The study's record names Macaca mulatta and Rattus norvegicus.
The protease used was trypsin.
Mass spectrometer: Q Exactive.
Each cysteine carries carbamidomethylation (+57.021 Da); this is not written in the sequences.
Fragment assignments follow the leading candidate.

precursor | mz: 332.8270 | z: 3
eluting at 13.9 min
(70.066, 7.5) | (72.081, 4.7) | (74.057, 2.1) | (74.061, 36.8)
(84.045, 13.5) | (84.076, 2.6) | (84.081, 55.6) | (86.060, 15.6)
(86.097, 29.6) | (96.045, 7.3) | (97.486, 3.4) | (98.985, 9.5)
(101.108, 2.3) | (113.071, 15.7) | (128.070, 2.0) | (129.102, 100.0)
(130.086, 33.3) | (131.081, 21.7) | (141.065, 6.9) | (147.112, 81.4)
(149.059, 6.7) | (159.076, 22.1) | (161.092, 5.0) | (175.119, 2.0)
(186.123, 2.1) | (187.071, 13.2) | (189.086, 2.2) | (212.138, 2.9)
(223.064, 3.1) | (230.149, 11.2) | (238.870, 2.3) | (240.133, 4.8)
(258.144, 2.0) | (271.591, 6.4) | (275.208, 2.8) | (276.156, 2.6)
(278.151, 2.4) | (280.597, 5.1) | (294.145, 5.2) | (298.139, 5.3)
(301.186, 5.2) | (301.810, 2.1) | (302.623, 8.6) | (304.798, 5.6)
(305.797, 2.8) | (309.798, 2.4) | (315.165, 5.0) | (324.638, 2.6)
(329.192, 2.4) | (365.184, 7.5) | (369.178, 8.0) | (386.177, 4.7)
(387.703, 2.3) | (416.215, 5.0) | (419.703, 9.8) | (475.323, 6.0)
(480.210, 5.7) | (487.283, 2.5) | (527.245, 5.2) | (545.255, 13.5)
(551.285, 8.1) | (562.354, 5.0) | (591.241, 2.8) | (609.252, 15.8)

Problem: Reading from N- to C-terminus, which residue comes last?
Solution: K = lysine.

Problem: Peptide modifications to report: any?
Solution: Yes. Mods: oxidation on M8.

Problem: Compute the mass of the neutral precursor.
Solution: The calculation (m/z − 1.00728) × 3 returns 995.459 Da.

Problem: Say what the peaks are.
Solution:
y1 +K 147.112
y1++ 74.061
y2 +M[Oxidation] 294.145
y3 +A 365.184
y4 +D 480.210
y5 +E 609.252
y6++ +K 369.178
y7++ +T 419.703
b2 +GT 159.076
y1-H2O 129.102
y1-NH3 130.086
y2-CH4SO 230.149
y3-CH4SO 301.186
y4-CH4SO 416.215
y5-CH4SO 545.255
y5-H2O 591.241
y7-CH4SO++ 387.703
b2-H2O 141.065
a2 131.081
immonium E-H2O 84.045
immonium K-NH3 84.081
immonium K 101.108

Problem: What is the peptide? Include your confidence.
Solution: GTTKEDAM[Oxidation]K, 99%

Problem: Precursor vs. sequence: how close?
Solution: m/z calculated: 332.8271. Resulting error: -0.2 ppm.

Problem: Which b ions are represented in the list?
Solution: b2.

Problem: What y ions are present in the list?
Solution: y1, y2, y3, y4, y5, y6 and y7.